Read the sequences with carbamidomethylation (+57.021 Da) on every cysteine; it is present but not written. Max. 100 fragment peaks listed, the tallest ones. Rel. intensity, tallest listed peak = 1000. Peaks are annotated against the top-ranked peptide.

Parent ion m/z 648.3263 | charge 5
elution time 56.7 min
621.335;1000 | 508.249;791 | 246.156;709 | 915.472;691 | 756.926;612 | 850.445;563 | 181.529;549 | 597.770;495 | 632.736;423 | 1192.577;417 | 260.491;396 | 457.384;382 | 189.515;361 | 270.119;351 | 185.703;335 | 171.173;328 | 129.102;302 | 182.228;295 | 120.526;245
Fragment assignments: 246.16 [y2 +AR], 508.25 [y4 +FD], 621.34 [y5 +I], 756.93 [y13(2+)], 915.47 [y16(2+) +MDA], 597.77 [b9(2+)]
ID: CKEDEKYLQTIMDANAQSHKLIIFDAR
ID confidence: 60%
Observed mass: 3236.595 Da

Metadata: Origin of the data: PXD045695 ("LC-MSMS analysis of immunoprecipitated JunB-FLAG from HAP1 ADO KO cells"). Organism(s): Homo sapiens. Recorded for this sample: strain: HAP1; material: cells; genotype: ADO knockout, transfected with JUNB-FLAG plasmid; health: chronic myelogenous leukemia derived cell line; treatment: non-targeting control siRNA; dose: 25 nM siRNA; medium: IMDM; extract: JUNB-FLAG immunoprecipitation (Flag-Trap), Arg-C digest. Mass spectrometer Orbitrap Eclipse, fragmentation HCD.